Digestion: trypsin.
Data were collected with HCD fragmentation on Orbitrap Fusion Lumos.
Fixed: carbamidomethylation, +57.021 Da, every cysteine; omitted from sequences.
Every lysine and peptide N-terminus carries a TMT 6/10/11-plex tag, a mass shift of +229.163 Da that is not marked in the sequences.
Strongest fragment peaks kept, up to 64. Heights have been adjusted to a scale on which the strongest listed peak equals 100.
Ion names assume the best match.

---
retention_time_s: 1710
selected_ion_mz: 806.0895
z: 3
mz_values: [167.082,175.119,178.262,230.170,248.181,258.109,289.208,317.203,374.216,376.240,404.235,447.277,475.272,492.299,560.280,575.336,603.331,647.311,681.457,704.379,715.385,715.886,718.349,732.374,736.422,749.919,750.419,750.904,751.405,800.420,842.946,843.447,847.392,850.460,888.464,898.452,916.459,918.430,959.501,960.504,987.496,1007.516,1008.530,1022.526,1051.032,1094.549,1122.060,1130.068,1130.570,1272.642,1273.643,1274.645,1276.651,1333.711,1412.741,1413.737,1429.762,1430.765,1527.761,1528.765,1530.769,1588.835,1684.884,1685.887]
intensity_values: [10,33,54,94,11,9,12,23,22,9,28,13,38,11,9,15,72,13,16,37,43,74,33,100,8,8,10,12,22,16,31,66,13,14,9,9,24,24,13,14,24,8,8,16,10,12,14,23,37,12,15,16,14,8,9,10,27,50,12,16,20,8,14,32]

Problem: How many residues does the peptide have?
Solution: Its length is 20 residues.

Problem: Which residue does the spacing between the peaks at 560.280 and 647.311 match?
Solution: The step is 87.031; serine (S) has residue mass 87.032 and matches it.

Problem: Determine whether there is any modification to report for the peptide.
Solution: None to report.

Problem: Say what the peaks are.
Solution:
  175.119 y1
  230.170 whole tag
  258.109 internal QE
  289.208 a1
  317.203 b1
  374.216 y3
  376.240 a2
  404.235 b2
  447.277 a3
  475.272 b3
  560.280 y5
  575.336 a4
  603.331 b4
  647.311 y6
  704.379 a5
  715.385 y12++
  715.886 y12++ M+1
  718.349 y7
  732.374 b5
  749.919 b11++
  750.419 b11++ M+1
  750.904 y13++
  751.405 y13++ M+1
  800.420 precursor-NH3+++
  842.946 y15++
  847.392 y8
  888.464 a7
  898.452 b7-H2O
  916.459 b7
  918.430 y9
  959.501 a8
  960.504 a8 M+1
  987.496 b8
  1412.741 y12-NH3
  1413.737 y12-NH3 M+1
  1429.762 y12
  1684.884 y15

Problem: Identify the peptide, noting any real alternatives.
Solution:
- SSAQEPSAPGKAEASGEQAR (0.99)

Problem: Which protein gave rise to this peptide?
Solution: Eukaryotic translation initiation factor 3 subunit B (Eif3b, A0A3L7HQ14), residues 86 to 105.

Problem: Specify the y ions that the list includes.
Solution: y1, y3, y5, y6, y7, y8, y9, y12, y13 and y15.

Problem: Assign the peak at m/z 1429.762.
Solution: m/z 1429.762 = y12; the last 12 residues (PGKAEASGEQAR), charge 1+.

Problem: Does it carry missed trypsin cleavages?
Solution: 1, C-terminal to K11.